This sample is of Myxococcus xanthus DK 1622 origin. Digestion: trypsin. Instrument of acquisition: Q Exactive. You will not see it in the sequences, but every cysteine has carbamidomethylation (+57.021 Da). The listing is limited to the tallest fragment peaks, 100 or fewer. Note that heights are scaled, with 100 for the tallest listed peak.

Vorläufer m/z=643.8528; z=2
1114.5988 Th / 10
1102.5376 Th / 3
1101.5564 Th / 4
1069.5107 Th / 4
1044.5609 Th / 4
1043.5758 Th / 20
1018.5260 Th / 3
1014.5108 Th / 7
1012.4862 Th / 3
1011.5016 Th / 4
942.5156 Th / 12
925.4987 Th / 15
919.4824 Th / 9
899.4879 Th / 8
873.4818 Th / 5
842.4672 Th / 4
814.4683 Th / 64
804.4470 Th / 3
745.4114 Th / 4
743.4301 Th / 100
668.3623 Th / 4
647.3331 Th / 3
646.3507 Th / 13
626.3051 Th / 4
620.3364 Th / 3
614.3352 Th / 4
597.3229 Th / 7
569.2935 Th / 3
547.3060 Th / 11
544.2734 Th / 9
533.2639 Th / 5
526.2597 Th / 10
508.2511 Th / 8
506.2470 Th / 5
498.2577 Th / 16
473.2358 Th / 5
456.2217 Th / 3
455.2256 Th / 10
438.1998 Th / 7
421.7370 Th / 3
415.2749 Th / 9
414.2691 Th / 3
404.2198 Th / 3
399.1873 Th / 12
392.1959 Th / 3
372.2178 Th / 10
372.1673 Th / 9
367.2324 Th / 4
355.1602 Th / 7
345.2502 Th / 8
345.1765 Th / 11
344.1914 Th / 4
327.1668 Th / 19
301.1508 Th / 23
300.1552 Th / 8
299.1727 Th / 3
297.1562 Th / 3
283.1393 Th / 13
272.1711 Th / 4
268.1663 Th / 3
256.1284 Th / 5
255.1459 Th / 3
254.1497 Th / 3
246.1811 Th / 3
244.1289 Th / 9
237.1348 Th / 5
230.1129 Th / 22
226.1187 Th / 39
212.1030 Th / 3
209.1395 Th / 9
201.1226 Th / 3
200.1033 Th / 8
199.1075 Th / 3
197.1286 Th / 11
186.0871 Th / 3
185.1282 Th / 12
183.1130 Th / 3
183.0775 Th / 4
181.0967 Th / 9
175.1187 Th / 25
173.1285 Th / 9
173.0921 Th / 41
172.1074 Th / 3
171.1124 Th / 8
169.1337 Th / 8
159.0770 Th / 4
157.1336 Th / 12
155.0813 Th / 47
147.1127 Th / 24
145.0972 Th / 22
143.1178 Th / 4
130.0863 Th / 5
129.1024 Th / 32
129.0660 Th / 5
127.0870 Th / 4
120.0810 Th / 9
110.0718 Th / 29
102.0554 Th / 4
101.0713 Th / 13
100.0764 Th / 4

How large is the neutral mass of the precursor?
1285.691 Da, which is the difference m/z − 1.00728 multiplied by 2.

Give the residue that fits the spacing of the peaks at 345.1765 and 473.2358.
Gap: 128.0593 | Match: glutamine (Q) | Residue mass: 128.0586

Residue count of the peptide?
The peptide is 13 residues long.

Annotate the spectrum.
147.11	y1+
246.18	y2+
345.25	y3+
547.31	y5+
743.43	y7+
372.22	y7++
814.47	y8+
942.52	y9+
1043.58	y10+
1114.60	y11+
173.09	b2+
244.13	b3+
345.18	b4+
473.24	b5+
544.27	b6+
129.10	y1-H2O+
130.09	y1-NH3+
925.50	y9-NH3+
155.08	b2-H2O+
226.12	b3-H2O+
327.17	b4-H2O+
455.23	b5-H2O+
526.26	b6-H2O+
145.10	a2+
169.13	internal PV-CO
172.11	internal QA-CO
197.13	internal PV
200.10	internal QA
212.10	internal TQ-H2O
230.11	internal TQ
268.17	internal APV
283.14	internal ATQ-H2O
297.16	internal QAP
301.15	internal ATQ
399.19	internal PVSD
498.26	internal PVSDV
597.32	internal PVSDVV
101.07	immonium Q

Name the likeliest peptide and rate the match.
ATATQAPVSDVVK
Match probability: 99%

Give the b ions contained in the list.
b2, b3, b4, b5 and b6.